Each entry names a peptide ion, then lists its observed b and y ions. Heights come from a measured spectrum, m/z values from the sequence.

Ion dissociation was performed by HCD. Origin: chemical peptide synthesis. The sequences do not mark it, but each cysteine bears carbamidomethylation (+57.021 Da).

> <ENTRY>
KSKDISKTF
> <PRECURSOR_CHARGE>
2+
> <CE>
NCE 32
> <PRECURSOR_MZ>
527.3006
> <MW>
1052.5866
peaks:
166.086|0.471 y1
216.134|0.657 b2
267.134|1.000 y2
444.761|0.676 b8²⁺
659.372|0.446 b6
787.467|0.673 b7
925.499|0.610 y8

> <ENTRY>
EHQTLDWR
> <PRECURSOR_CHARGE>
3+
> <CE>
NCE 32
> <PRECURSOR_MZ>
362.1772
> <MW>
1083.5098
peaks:
175.119|0.759 y1
198.087|0.128 b3²⁺
267.109|0.417 b2
361.198|1.000 y2
395.167|0.249 b3
476.225|0.316 y3
496.215|0.081 b4
609.299|0.168 b5

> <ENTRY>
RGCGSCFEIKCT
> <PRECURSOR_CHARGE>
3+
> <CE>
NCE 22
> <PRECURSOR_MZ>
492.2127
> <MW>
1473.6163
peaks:
120.066|0.360 y1
259.611|0.135 b5²⁺
280.096|0.158 y2
339.626|0.091 b6²⁺
374.160|0.032 b3
399.197|0.128 y6²⁺
408.191|0.376 y3
413.160|0.117 b7²⁺
431.182|0.166 b4
477.681|0.189 b8²⁺
479.212|0.122 y7²⁺
518.214|0.484 b5
521.275|0.685 y4
650.318|0.714 y5
678.245|1.000 b6
797.386|0.559 y6
825.313|0.260 b7
954.356|0.217 b8
957.417|0.068 y7
1067.440|0.126 b9

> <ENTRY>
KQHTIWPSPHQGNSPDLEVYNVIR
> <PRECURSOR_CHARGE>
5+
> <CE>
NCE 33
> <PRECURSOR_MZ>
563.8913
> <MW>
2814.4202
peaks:
132.078|0.014 b3³⁺
175.119|0.186 y1
257.161|0.015 b2
288.203|0.156 y2
304.679|0.038 b5²⁺
332.692|0.075 y5²⁺
382.227|0.026 y6²⁺
387.271|0.187 y3
394.220|0.052 b3
397.719|0.255 b6²⁺
446.245|0.034 b7²⁺
446.748|0.021 y7²⁺
489.761|0.034 b8²⁺
495.267|0.060 b4
501.314|0.629 y4
504.588|0.034 b13³⁺
533.599|0.082 b14³⁺
538.288|0.032 b9²⁺
604.292|0.157 b16³⁺
606.817|0.048 b10²⁺
608.352|0.232 b5
613.311|0.081 y16³⁺
664.378|1.000 y5
670.847|0.033 b11²⁺
699.357|0.016 b12²⁺
756.379|0.105 b13²⁺
763.446|0.437 y6
794.431|0.158 b6
799.895|0.174 b14²⁺
892.489|0.146 y7
905.935|0.561 b16²⁺
919.463|0.039 y16²⁺
962.477|0.130 b17²⁺
962.979|0.107 y17²⁺
978.516|0.018 b8
1026.998|0.070 b18²⁺
1212.627|0.016 b10

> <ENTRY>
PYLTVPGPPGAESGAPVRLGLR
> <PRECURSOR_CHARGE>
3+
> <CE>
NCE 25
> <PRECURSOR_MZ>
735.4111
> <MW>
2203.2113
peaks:
175.119|0.007 y1
261.123|0.080 b2
357.243|0.008 y6²⁺
374.207|0.090 b3
475.255|0.073 b4
513.314|0.006 y10²⁺
574.324|0.102 b5
738.918|0.025 y15²⁺
767.428|0.029 y16²⁺
815.955|1.000 y17²⁺
865.489|0.062 y18²⁺
916.013|0.093 y19²⁺
972.555|0.048 y20²⁺
1054.087|0.007 y21²⁺

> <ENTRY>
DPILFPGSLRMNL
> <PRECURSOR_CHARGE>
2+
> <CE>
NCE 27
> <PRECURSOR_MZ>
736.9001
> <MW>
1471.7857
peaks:
132.102|0.024 y1
213.087|0.071 b2
246.145|0.005 y2
326.171|0.469 b3
377.185|0.006 y3
439.255|0.464 b4
444.242|0.066 y8²⁺
517.776|0.060 y9²⁺
533.286|0.015 y4
586.324|0.333 b5
646.370|0.010 y5
683.376|0.015 b6
733.403|0.013 y6
790.424|0.040 y7
887.477|1.000 y8
1034.545|0.470 y9
1147.629|0.178 y10
1227.655|0.008 b11
1260.713|0.016 y11